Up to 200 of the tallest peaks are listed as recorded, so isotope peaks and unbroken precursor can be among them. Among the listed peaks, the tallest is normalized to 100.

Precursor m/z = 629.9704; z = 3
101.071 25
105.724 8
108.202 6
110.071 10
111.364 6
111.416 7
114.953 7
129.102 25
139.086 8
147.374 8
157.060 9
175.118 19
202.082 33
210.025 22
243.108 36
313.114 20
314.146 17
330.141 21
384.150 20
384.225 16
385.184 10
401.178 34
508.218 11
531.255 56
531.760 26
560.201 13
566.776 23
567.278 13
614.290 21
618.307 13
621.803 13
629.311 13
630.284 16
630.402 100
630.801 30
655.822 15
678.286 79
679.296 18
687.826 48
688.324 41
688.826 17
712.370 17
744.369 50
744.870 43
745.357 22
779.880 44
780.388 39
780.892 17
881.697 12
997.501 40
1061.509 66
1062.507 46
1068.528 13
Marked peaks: y1 +R 175.118, y6 678.286, y10 1061.509, y10++ 531.255, y11++ +A 566.776, y13++ +NQ 687.826, y14++ +I 744.369, y15++ +A 779.880, b2 +SN 202.082, b3 +Q 330.141, b4 +A 401.178, y6-CH4SO 614.290, y10-CH4SO 997.501, y12-H2O++ 621.803, y13-CH4SO++ 655.822, y14-CH4SO++ 712.370, b3-NH3 313.114, b4-NH3 384.150, int NQ 243.108, int NQA 314.146, int PSAK 384.225, Q immonium 101.071, y10++ isotope 531.760, y11++ isotope 567.278, y13++ isotope 688.324, y13++ 2nd isotope 688.826, y14++ isotope 744.870, y15++ isotope 780.388, y15++ 2nd isotope 780.892, y10 isotope 1062.507
Putative peptide: SNQAINQAPSAKPSGM[+15.9949]DR - 0.90
Precursor mass error: -0.6 ppm | Matched intensity: 71% | Bond coverage: 8 of 17 | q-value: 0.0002 | Measured neutral mass: 1886.889 Da | Residues the ladder does not order: S1-N2, N6-Q7, P9-K12, P13-D17

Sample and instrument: Organism: Vibrio cholerae O1 biovar El Tor str. N16961. Sample conditions: strain: N16961; material: membrane fraction; fraction: gel band 10. Peptides were produced with trypsin as the protease. Spectra were acquired on Orbitrap Fusion Lumos.